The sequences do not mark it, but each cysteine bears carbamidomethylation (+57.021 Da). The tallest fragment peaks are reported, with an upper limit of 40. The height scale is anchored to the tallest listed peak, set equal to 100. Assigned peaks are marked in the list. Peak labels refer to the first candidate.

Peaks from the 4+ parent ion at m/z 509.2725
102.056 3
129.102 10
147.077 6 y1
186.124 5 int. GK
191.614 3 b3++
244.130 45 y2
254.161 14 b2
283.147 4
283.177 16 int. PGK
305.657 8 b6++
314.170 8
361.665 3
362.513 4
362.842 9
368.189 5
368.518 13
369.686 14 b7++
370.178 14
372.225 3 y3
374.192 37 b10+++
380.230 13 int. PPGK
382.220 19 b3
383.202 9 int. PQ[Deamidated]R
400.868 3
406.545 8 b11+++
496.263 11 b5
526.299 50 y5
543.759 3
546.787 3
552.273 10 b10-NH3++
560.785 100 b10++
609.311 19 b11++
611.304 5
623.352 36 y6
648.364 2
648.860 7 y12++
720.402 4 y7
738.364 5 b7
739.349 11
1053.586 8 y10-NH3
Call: RPQGGNQPQ[Deamidated]RPPPPPGKPQ
Probability: 55%
Could also be: RPQGGNQ[Deamidated]PQRPPPPPGKPQ, 40%
Protein: Basic salivary proline-rich protein 4 (PRB4, P10163) | Protein positions: 40-58 | Organism: Homo sapiens | Observed mass: 2033.061 Da

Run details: Sample origin: Homo sapiens. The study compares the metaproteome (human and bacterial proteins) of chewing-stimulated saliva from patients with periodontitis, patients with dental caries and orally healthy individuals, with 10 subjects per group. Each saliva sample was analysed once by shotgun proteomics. The sample: material: stimulated saliva; extract: LysC and trypsin digest; method: nano-LC C18 reversed phase, Q Exactive HF, top12 DDA HCD. The fragments were produced by HCD.